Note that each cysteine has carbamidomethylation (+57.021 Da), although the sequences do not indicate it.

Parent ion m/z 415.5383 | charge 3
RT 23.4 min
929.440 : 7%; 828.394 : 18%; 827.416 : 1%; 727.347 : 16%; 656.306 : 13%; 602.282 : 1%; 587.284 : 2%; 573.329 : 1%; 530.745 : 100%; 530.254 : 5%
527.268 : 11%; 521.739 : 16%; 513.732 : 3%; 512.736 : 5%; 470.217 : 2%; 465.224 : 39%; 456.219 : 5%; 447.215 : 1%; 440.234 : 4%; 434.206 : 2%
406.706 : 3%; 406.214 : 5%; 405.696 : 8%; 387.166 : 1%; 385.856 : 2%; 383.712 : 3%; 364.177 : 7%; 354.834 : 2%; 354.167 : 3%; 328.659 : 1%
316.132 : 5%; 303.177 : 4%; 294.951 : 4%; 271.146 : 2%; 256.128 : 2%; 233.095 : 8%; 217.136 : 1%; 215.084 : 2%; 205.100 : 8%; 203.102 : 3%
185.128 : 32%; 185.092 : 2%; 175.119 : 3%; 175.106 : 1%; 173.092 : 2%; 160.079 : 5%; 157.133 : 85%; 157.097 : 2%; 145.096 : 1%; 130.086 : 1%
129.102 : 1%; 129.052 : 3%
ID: AIMTTAQ(deam)SHQR
Conf.: 0.99
Modified residues: deamidation on Q7 | Chemical formula: C50H85N17O18S | Calculated monoisotopic mass: 1243.5979 Da | Mass error: -3.9 ppm | Intensity explained: 87% | Cleavages seen: 10 of 10 | Protein match: ATP-dependent 6-phosphofructokinase, platelet type (PFKP, Q01813) | Location: 200-210 | Species: Homo sapiens
Identified fragments: [(175.12, "y1"), (303.18, "y2"), (440.23, "y3"), (527.27, "y4"), (656.31, "y5"), (328.66, "y5++"), (727.35, "y6"), (364.18, "y6++"), (828.39, "y7"), (929.44, "y8"), (465.22, "y8++"), (530.75, "y9++"), (354.17, "y9+++"), (587.28, "y10++"), (185.13, "b2"), (405.70, "y7-H2O++"), (456.22, "y8-H2O++"), (521.74, "y9-H2O++"), (157.13, "a2"), (145.10, "int(TA-CO)"), (173.09, "int(TA)"), (175.11, "int(TT-CO)"), (185.09, "int(TT-H2O)"), (203.10, "int(TT)"), (205.10, "int(MT-CO)"), (215.08, "int(MT-H2O)"), (233.10, "int(MT)")]

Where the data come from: Source species: Homo sapiens. Fragmentation method: HCD.